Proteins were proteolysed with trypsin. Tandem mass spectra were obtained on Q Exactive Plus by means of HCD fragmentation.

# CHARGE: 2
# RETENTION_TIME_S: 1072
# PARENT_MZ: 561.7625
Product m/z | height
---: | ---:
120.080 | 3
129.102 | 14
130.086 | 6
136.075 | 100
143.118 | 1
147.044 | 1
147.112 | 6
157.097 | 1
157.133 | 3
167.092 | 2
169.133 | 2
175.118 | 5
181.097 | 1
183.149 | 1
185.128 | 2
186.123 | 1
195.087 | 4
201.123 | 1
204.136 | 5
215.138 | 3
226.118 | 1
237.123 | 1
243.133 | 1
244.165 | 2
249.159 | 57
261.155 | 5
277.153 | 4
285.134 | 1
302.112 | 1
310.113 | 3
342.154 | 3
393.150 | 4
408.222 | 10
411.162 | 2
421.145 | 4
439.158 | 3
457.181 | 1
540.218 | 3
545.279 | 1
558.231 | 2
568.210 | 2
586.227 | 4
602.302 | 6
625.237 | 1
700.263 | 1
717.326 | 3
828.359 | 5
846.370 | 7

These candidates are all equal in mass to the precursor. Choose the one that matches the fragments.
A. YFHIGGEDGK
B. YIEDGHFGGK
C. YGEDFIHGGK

It is B, YIEDGHFGGK.

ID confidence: very strong
Fragment ions: 147.112 is y1, 204.136 is y2, 261.155 is y3, 408.222 is y4, 545.279 is y5, 602.302 is y6, 717.326 is y7, 846.370 is y8, 277.153 is b2, 129.102 is y1-H2O, 130.086 is y1-NH3, 186.123 is y2-H2O, 828.359 is y8-H2O, 249.159 is a2, 167.092 is internal-GH-CO, 195.087 is internal-GH, 215.138 is internal-IE-CO, 243.133 is internal-IE, 285.134 is internal-HF, 310.113 is internal-DGH, 342.154 is internal-GHF, 439.158 is internal-EDGH, 457.181 is internal-DGHF, 120.080 is F immonium, 136.075 is Y immonium